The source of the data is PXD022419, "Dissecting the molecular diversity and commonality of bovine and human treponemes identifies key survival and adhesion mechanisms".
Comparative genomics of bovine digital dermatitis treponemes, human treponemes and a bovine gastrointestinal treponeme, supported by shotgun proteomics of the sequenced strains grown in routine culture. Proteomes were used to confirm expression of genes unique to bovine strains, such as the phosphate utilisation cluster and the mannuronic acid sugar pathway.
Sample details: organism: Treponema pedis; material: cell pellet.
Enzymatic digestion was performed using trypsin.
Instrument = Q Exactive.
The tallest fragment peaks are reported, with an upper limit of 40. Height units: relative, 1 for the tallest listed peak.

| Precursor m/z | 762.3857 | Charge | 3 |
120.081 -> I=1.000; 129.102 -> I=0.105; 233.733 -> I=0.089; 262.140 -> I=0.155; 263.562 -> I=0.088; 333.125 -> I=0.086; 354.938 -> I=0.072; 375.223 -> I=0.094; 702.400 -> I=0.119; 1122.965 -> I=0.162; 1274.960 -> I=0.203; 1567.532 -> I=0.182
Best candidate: MNSLSLFSPSFADSVIDVLDK, probability 60% / other, probability 40%
Peak identities:
262.140 → y2
375.223 → y3
702.400 → y6
333.125 → b3
129.102 → y1-H2O
120.081 → F immonium